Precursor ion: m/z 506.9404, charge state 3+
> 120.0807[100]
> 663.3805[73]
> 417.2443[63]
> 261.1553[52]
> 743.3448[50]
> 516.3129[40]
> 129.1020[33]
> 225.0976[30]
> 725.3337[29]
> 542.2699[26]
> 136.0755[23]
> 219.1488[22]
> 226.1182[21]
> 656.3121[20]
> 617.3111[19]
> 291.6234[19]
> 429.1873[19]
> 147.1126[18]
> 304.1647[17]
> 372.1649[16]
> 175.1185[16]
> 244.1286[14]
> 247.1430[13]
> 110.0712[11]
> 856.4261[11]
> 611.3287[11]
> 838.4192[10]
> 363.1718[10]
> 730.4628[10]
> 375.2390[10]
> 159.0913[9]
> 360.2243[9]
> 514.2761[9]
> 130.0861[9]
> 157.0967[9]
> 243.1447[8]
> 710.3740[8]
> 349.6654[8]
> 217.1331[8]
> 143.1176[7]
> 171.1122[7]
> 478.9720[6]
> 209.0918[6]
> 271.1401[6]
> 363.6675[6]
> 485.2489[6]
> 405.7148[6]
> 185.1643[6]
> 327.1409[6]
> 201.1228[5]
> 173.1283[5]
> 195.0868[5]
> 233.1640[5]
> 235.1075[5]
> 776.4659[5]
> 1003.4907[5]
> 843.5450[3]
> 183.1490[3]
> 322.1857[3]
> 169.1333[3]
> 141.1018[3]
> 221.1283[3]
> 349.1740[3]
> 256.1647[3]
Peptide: SHFGLNSLFVGVNK
Confidence: uncertain
Close rivals: SHFGINSLFVGVNK, uncertain
Ions assigned (best match): immonium F at 120.0807; y6 at 663.3805; y4 at 417.2443; y2 at 261.1553; b7 at 743.3448; y5 at 516.3129; y1-H2O at 129.1020; b2 at 225.0976; b7-H2O at 725.3337; b5 at 542.2699; int. FV-CO at 219.1488; b6 at 656.3121; b4 at 429.1873; y1 at 147.1126; int. FVG at 304.1647; b3 at 372.1649; y2-NH3 at 244.1286; int. FV at 247.1430; immonium H at 110.0712; b8 at 856.4261; b8-H2O at 838.4192; b7-H2O^2+ at 363.1718; y3 at 360.2243; a5 at 514.2761; y1-NH3 at 130.0861; int. VG at 157.0967; y2-H2O at 243.1447; int. GL-CO at 143.1176; int. GL at 171.1122; int. GVN at 271.1401; int. SL at 201.1228; int. SL-CO at 173.1283; y7 at 776.4659; b9 at 1003.4907; int. VGV at 256.1647

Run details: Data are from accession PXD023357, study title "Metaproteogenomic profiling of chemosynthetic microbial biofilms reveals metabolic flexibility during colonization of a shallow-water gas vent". Digest: trypsin.